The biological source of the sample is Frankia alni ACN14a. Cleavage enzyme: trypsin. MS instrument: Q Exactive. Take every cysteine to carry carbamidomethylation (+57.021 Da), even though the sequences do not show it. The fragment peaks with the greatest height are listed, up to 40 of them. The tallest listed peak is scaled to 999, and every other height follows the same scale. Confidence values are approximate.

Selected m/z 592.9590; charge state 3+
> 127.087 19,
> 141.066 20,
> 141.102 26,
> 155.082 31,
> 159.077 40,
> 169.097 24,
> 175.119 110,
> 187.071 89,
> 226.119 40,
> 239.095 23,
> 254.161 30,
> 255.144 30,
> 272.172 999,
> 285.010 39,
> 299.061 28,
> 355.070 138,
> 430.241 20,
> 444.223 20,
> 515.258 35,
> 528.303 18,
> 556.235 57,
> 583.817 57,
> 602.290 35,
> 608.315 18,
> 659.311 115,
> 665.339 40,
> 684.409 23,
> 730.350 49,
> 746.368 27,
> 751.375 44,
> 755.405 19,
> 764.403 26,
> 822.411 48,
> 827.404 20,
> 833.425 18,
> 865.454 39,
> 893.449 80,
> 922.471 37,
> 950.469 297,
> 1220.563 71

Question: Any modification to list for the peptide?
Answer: No reportable modification.

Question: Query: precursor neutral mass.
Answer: 1775.855 Da, i.e. (m/z − 1.00728) × 3.

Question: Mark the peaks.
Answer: 272.17 [y2+]; 950.47 [b10+]; 659.31 [y7+]; 175.12 [y1+]; 187.07 [b2+]; 893.45 [b9+]; 1220.56 [y14-H2O+]; 730.35 [y8+]; 822.41 [b8+]; 751.38 [b7+]; 226.12 [internal-AGP]; 159.08 [a2+]; 865.45 [a9+]; 922.47 [a10+]; 602.29 [y6+]; 515.26 [y5+]; 155.08 [internal-GP]; 255.14 [y2-NH3+]; 254.16 [y2-H2O+]; 746.37 [y16++]; 141.10 [internal-PA-CO]; 169.10 [internal-PA]; 827.40 [y9+]; 444.22 [y4+]; 127.09 [internal-GP-CO]; 608.32 [internal-PRPDAA]

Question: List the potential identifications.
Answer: GEVPRPDAAGPAGSAGDPR (0.99)